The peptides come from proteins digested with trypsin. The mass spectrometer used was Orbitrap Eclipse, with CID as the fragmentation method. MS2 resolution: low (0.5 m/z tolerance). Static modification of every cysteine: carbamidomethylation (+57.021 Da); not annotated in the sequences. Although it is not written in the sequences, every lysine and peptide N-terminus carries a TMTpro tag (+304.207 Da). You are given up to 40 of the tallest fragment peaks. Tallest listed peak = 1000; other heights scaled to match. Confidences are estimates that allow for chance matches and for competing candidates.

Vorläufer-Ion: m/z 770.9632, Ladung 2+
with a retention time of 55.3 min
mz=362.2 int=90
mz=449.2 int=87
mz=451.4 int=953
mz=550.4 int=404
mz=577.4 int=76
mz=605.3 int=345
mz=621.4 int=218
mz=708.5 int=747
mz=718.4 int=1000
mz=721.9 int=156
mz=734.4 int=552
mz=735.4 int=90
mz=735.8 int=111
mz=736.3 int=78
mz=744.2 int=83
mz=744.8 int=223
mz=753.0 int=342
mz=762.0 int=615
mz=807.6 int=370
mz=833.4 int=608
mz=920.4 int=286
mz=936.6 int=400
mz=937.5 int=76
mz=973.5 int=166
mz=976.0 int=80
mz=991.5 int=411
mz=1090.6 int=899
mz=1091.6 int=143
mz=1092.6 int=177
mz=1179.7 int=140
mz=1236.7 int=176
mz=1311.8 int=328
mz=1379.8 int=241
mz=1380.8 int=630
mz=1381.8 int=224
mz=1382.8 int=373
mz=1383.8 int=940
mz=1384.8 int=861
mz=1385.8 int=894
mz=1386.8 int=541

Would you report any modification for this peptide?
The answer is no.

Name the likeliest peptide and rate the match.
  GSGVEVSAVK (99%)

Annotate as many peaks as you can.
b1 (362.2), b2 (449.2), y1 (451.4), y2 (550.4), a4 (577.4), b4 (605.3), y3 (621.4), y4 (708.5), b5 (734.4), b5 M+1 (735.4), parent-H2O++ (762.0), y5 (807.6), b6 (833.4), b7 (920.4), y6 (936.6), y6 M+1 (937.5), b8-H2O (973.5), b8 (991.5), b9 (1090.6), b9 M+1 (1091.6), y8 (1092.6), y9 (1179.7)

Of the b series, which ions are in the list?
b1, b2, b4, b5, b6, b7, b8 and b9.

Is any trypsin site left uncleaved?
No missed cleavages.

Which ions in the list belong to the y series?
y1, y2, y3, y4, y5, y6, y8 and y9.

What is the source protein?
Signal recognition particle protein (ffh, A0A291QGU9), residues 408 to 417.